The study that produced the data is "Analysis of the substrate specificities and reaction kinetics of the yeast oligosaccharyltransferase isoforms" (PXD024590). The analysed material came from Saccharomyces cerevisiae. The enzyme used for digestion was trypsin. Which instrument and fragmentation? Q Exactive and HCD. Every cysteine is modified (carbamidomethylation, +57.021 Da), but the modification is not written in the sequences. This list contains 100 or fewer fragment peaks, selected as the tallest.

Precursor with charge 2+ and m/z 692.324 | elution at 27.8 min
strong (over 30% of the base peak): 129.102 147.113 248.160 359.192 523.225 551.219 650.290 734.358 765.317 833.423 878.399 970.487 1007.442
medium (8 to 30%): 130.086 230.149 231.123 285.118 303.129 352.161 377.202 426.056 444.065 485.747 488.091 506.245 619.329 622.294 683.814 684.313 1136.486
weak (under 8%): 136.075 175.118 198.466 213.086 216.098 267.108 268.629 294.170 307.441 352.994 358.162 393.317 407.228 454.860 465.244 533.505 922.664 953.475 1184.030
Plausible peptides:
#1 [-17.0265]-QSSQHVDLEETK: 0.99
Chemical formula: C57H90N16O24
Calculated monoisotopic mass: 1382.6314 Da
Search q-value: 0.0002
Source protein: Cell wall integrity and stress response component 2 (WSC2, P53832)
Protein's organism: Saccharomyces cerevisiae
Observed mass: 1382.633 Da
Residues whose order the peaks leave open: Q1-Q4
Ions assigned: 147.113 y1, 248.160 y2, 377.202 y3, 506.245 y4, 619.329 y5, 734.358 y6, 833.423 y7, 970.487 y8, 485.747 y8++, 551.219 b5, 650.290 b6, 765.317 b7, 878.399 b8, 1007.442 b9, 1136.486 b10, 129.102 y1-H2O, 130.086 y1-NH3, 230.149 y2-H2O, 359.192 y3-H2O, 523.225 a5, 622.294 a6, 683.814 p-NH3++, 216.098 SQ internal, 285.118 SSQ-H2O internal, 303.129 SSQ internal, 352.161 HVD internal, 358.162 DLE internal, 465.244 HVDL internal, 684.313 p-NH3++ isotope